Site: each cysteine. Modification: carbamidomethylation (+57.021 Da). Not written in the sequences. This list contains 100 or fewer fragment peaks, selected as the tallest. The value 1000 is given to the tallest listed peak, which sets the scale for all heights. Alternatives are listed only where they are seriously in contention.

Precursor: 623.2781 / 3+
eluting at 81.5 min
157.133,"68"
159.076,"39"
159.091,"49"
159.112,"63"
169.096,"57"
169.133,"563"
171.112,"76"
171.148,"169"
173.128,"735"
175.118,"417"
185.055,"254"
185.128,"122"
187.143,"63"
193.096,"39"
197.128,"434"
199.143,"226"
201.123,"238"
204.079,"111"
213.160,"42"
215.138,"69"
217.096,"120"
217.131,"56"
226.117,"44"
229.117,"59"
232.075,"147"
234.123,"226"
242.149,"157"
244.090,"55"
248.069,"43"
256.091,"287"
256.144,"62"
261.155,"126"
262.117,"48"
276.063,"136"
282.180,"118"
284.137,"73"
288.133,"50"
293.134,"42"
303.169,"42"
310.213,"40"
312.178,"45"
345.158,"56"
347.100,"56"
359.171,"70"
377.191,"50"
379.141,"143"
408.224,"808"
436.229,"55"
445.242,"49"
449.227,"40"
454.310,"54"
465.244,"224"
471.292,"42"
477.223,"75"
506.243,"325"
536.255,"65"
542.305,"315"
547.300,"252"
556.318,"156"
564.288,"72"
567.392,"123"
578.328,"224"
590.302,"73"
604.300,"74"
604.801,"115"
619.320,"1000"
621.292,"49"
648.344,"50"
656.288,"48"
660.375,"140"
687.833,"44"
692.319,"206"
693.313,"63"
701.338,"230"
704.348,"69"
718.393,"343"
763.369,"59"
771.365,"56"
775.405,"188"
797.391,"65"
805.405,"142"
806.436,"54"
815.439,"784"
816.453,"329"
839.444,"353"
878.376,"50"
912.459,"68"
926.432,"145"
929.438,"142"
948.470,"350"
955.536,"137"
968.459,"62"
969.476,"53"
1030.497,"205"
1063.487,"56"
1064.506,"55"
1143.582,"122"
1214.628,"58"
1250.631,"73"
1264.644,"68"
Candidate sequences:
1. DCAFCALTLDHQNFR: good, 90%
Modified residues: only the fixed ones
Monoisotopic mass: 1866.8141 Da
Intensity explained: 9%
Cleavages seen: 10 of 14
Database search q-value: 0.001
Neutral mass: 1866.812 Da
Order not fixed by the main ion series: D1-C2, T8-D10, N13-F14
Fragment ions:
mz,ion
175.12,y1
248.07,a2
276.06,b2
347.10,b3
436.23,y3
564.29,y4
687.83,y11(2+)
701.34,y5
1030.50,y8
1143.58,y9
1214.63,y10

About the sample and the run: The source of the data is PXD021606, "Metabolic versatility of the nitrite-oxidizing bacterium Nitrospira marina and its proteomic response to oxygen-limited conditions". Taxon: Nitrospira marina Nb-295. Nitrospira marina Nb-295 genome was analysed and its physiology tested; the proteome was compared between cultures grown at atmospheric O2 (~200 µM) and O2-limiting conditions (~5.6 µM). Cells were harvested in exponential growth from replicate cultures of each treatment and analysed by shotgun proteomics with spectral counting. Enzyme: trypsin. Tandem mass spectra were obtained on Q Exactive.